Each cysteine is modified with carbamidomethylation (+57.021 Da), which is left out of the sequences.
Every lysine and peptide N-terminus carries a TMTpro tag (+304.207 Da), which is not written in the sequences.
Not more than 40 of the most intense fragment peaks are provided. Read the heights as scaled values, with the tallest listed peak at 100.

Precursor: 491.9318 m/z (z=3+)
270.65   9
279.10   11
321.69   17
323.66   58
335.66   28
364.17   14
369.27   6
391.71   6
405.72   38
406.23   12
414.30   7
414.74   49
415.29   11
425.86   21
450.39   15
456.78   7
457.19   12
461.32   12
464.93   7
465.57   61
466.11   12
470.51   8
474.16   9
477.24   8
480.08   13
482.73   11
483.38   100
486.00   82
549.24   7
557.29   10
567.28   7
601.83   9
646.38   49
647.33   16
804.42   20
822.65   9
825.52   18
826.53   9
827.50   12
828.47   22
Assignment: HDIGTPGGM(ox)LR [near certain, 99%]
Calculated monoisotopic mass: 1472.7730 Da
Error: +0.4 ppm
Explained intensity: 51%
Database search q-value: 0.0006
From protein: UTP--glucose-1-phosphate uridylyltransferase (KY5_0696c, A0A291Q2M0)
Species: Streptomyces formicae
Residues the ladder does not order: H1-D2, G7-R11
Explained peaks:
486.00 → precursor-H2O³⁺
323.66 → y6²⁺
414.74 → b5²⁺
646.38 → y6
405.72 → b5-H2O²⁺
335.66 → b3²⁺
828.47 → b5
804.42 → y8
647.33 → y6+i
364.17 → b4²⁺
279.10 → b2²⁺
482.73 → b7-H2O²⁺
557.29 → b2
414.30 → a1
549.24 → y5

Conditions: Sample source (organism): Streptomyces formicae. Conditions of this sample: material: whole-cell biomass; medium: SFM agar; time: 5 days growth. Enzyme: trypsin. Note that the data were acquired on Orbitrap Eclipse with CID fragmentation. Fragments were measured at unit resolution, so match them within 0.5 m/z.